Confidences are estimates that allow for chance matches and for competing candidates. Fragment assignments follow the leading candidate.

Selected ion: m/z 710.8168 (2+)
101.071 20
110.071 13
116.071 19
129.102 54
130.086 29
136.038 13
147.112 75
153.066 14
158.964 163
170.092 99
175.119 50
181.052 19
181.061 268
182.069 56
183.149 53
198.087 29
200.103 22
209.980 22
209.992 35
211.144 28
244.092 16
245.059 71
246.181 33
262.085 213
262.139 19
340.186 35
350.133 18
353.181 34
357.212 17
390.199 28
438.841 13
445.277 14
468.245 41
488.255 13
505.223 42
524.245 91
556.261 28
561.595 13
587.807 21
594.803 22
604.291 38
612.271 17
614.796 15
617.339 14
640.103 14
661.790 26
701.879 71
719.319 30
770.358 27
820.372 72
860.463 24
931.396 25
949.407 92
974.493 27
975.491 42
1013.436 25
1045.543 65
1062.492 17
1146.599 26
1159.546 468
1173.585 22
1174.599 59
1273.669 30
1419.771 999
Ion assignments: 147.112 (y1); 262.139 (y2); 390.199 (y3); 505.223 (y4); 604.291 (y5); 719.319 (y6); 820.372 (y7); 949.407 (y8); 1062.492 (y9); 1159.546 (y10); 262.085 (b2); 129.102 (y1-H2O); 130.086 (y1-NH3); 931.396 (y8-H2O); 198.087 (b2-CH4SO); 245.059 (b2-NH3); 340.186 (int. PLE); 556.261 (int. PLETD); 101.071 (imm(Q))
Possible identities:
  NM[Oxidation]PLETDVDQDK, 0.99
Monoisotopic mass: 1419.6188 Da
Mass error: +0.2 ppm
Share of listed intensity explained: 34%
Protein: AAA family ATPase, CDC48 subfamily protein (cdc48-6, A0A060HU21)
Position in protein: 360-371
Neutral mass: 1419.619 Da
Residues the ladder does not order: N1-M2

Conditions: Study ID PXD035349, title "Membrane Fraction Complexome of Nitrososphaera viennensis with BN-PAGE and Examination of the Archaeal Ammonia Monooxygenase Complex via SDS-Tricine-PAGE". Source species: Nitrososphaera viennensis EN76. Proteins were subjected to digestion with trypsin. Analysis was carried out on Q Exactive HF. Peaks come from MaxQuant's processed lists, in which most multiply charged fragments are given as 1+.